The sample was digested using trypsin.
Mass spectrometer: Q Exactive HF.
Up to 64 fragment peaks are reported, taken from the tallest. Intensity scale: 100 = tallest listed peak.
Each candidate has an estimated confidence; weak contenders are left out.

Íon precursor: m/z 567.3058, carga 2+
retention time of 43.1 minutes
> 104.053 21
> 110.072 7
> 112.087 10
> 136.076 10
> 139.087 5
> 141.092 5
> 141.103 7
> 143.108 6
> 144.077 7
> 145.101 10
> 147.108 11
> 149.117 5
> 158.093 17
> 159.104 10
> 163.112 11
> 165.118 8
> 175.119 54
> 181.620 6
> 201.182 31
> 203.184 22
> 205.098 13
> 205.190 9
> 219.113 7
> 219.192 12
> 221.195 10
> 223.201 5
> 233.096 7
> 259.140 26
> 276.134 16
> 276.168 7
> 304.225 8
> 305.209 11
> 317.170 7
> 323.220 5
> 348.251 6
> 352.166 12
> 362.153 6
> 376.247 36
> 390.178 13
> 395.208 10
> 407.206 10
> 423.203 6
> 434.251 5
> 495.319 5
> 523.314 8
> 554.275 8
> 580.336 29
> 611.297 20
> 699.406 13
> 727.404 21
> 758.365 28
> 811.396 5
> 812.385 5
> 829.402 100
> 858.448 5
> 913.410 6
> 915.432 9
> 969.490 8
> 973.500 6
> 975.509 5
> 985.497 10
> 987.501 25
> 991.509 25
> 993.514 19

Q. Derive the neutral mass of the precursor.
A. It is 1132.597 Da, since (m/z − 1.00728) × 2 gives that value.

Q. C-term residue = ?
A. Arginine, written R.

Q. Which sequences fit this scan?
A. [+304.2054]-AFGFMTR
Probability: 99%

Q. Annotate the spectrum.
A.
  175.12 y1
  376.25 b1
  580.34 b3
  758.37 y6
  259.14 y2-NH3
  727.40 b4
  104.05 Imm-M
  611.30 y5
  158.09 y1-NH3
  390.18 y3-NH3
  352.17 FGF internal
  407.21 y3
  112.09 Imm-R-NH3
  523.31 b2
  554.28 y4
  276.17 y2
  348.25 a1
  495.32 a2
  858.45 b5

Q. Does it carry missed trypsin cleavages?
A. Missed sites: 0.

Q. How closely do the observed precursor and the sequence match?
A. The computed m/z is 567.3076; the error is therefore -3.1 ppm.

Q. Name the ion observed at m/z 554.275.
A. The ion y4 gives the peak at m/z 554.275; it corresponds to the last 4 residues (FMTR), charge 1+.